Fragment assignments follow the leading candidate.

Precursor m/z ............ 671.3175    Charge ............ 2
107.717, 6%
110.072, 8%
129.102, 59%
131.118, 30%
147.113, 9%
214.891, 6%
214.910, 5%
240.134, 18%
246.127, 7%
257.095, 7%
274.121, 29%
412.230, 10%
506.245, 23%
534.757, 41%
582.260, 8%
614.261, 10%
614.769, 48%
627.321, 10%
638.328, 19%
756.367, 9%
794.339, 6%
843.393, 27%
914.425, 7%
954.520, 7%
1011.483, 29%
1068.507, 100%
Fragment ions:
110.072  imm. H
129.102  y1-H2O
147.113  y1
246.127  a2
274.121  b2
412.230  y3
506.245  y9++
534.757  y10++
614.769  y11++
627.321  y5
756.367  y6
843.393  y7
914.425  y8
1011.483  y9
1068.507  y10
Sequence: IC[Carbamidomethyl]GPASESQHQK - 0.99
Molecular formula: C54H88N18O20S; Monoisotopic mass: 1340.6143 Da; Share of listed intensity explained: 77%; Cleavages seen: 9 of 11; Source protein: CUB domain-containing protein (A0A7M7IQ38); Protein positions: 523-534; Measured neutral mass: 1340.620 Da; Residues whose order the peaks leave open: S8-Q9, H10-Q11

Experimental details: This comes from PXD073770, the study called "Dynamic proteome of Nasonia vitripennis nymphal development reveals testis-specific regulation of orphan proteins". Species of origin: Nasonia vitripennis. Protease: trypsin. Spectra were acquired on Q Exactive HF.